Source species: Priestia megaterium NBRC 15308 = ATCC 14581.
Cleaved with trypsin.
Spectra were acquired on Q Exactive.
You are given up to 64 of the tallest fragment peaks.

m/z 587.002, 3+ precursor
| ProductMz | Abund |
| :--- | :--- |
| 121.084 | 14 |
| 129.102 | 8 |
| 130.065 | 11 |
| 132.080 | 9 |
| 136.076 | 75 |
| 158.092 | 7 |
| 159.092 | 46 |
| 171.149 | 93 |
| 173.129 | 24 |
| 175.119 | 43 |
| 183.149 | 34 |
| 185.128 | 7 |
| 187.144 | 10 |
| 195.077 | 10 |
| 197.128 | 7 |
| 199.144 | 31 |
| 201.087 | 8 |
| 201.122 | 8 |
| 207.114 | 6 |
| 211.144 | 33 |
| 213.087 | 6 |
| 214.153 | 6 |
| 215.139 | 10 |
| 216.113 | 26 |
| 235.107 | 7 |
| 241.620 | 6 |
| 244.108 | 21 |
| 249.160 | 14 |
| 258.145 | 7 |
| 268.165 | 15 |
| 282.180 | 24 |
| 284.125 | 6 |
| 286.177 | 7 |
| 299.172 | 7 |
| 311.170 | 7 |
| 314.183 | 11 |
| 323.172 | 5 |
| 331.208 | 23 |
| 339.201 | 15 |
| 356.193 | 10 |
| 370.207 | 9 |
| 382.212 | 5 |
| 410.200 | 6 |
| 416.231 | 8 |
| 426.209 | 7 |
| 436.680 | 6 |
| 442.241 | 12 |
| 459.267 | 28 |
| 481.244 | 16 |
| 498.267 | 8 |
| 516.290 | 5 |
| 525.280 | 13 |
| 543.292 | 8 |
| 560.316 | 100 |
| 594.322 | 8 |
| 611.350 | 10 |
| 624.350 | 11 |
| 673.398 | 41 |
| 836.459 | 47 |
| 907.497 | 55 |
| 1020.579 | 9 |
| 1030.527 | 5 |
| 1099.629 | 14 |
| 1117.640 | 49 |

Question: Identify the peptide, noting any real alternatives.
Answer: VVSLGWPLAYLTQGVR, 99%

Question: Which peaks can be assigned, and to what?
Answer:
  560.316 y5
  171.149 a2
  136.076 immonium Y
  907.497 y8
  1117.640 y10
  836.459 y7
  159.092 immonium W
  175.119 y1
  673.398 y6
  183.149 internal-PL-CO
  211.144 internal-PL
  199.144 b2
  459.267 y4
  216.113 internal-GW-CO
  173.129 internal-SL-CO
  282.180 internal-PLA
  331.208 y3
  244.108 internal-GW
  268.165 b3-H2O
  1099.629 y10-H2O
  442.241 y4-NH3
  314.183 y3-NH3
  624.350 b6-H2O
  215.139 internal-LT
  187.144 internal-LT-CO
  1020.579 y9
  201.122 internal-SL
  543.292 y5-NH3
  158.092 y1-NH3
  185.128 internal-LA
  235.107 internal-AY
  258.145 internal-SLG
  197.128 internal-LT-H2O
  286.177 b3
  207.114 internal-AY-CO

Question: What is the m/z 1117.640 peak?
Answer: At m/z 1117.640 the ion is y10, which denotes the last 10 residues (PLAYLTQGVR), charge 1+.

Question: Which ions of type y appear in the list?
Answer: y1, y3, y4, y5, y6, y7, y8, y9 and y10.